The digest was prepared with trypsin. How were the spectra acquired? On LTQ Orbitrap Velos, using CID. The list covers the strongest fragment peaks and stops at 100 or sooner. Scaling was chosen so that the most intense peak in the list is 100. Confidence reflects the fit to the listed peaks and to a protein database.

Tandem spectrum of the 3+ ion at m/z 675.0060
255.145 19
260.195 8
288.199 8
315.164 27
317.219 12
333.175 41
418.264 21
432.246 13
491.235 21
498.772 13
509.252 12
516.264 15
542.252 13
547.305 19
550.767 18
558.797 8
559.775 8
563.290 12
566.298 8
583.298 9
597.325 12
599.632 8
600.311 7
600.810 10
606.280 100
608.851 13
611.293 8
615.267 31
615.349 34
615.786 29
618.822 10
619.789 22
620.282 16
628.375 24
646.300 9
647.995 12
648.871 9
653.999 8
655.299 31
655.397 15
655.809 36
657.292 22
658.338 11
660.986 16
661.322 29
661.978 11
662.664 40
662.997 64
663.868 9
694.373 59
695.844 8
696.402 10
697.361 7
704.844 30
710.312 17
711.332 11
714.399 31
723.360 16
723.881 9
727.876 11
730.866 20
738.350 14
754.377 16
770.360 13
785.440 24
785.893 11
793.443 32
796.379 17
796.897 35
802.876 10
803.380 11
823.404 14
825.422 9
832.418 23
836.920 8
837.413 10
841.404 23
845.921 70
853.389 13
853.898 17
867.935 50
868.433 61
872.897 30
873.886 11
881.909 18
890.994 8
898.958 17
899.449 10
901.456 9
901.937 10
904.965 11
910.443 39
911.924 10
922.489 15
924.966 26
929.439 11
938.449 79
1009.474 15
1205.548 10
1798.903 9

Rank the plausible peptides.
SSLDLVVAGTADAIM[Oxidation]MVEGK
How sure: 98%
Close rivals: none close

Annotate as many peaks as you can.
* 333.175 = y3+
* 432.246 = y4+
* 563.290 = y5+
* 710.312 = y6+
* 823.404 = y7+
* 1009.474 = y9+
* 619.789 = y12++
* 655.299 = y13++
* 704.844 = y14++
* 754.377 = y15++
* 868.433 = y17++
* 924.966 = y18++
* 516.264 = b5+
* 714.399 = b7+
* 785.440 = b8+
* 315.164 = y3-H2O+
* 646.300 = y13-H2O++
* 695.844 = y14-H2O++
* 597.325 = b6-H2O+
* 696.402 = b7-H2O+
* 491.235 = IM[Oxidation]MV internal

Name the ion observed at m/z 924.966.
What appears at m/z 924.966 is y18++, namely the last 18 residues (LDLVVAGTADAIMMVEGK), charge 2+.

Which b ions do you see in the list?
b5, b7 and b8.

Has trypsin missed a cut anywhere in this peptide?
None were missed.